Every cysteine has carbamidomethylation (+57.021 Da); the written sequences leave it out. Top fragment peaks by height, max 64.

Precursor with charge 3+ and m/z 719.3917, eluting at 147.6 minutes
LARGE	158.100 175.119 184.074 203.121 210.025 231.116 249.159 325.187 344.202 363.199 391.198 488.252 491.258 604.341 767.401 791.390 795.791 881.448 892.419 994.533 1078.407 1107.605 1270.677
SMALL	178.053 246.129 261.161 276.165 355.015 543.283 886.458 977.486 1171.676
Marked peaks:
mz,ion
175.119,y1
276.165,y2
363.199,y3
491.258,y4
246.129,y4++
604.341,y5
767.401,y6
881.448,y7
994.533,y8
1107.605,y9
1270.677,y10
231.116,b2
344.202,b3
203.121,a2
261.161,int(LF)
325.187,int(PNI)
391.198,int(NIY)
488.252,int(PNIY)
Plausible peptides:
1) MVLFAPNIYILNYLQSTR (99%)
Modified residues: none | Elemental formula: C101H158N24O26S | Theoretical neutral mass: 2155.1500 Da | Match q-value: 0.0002 | Peptide ends: one end was not made by the enzyme | Residues the ladder does not order: M1-V2, F4-I8

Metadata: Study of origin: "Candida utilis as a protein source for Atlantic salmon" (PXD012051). The analysed material came from Salmo salar. Conditions of this sample: material: blood plasma. Enzymatic digestion was performed using trypsin. The instrument used was Q Exactive.